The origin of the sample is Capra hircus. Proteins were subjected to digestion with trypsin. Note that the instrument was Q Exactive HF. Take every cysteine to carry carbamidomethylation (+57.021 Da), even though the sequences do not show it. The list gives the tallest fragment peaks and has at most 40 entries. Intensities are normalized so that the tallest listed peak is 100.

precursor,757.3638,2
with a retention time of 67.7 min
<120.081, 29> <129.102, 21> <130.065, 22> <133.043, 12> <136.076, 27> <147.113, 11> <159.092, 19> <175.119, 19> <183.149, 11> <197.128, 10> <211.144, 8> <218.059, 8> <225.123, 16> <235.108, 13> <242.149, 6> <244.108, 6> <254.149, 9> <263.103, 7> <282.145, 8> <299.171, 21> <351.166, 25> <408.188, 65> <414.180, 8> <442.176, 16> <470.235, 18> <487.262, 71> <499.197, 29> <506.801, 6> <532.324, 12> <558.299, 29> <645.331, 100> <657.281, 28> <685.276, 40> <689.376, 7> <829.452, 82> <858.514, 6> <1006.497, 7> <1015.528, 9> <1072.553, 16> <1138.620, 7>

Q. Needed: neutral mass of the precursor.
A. 1512.713 Da, where the mass equals 2 times (m/z − 1.00728).

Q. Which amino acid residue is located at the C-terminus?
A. Arginine [R].

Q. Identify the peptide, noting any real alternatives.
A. [Gln->pyro-Glu]-QLGCGWAISAPGSAR
Estimated probability: 0.99

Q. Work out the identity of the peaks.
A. 175.12: y1 +R | 487.26: y5 | 558.30: y6 +A | 645.33: y7 +S | 829.45: y9 +AI | 1015.53: y10 +W | 1072.55: y11 +G | 225.12: b2 +[Gln->pyro-Glu]-QL | 282.15: b3 +G | 442.18: b4 +C | 499.20: b5 +G | 685.28: b6 +W | 470.24: y5-NH3 | 197.13: a2 | 254.15: a3 | 414.18: a4 | 657.28: a6 | 218.06: int. GC | 244.11: int. GW | 133.04: immonium C(cam) | 159.09: immonium W

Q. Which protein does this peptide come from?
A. Scavenger receptor cysteine-rich domain-containing protein DMBT1 (A0A452E6T8), residues 84 to 98 (other genes whose proteins hold it: 1).

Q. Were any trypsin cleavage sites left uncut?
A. The peptide contains none.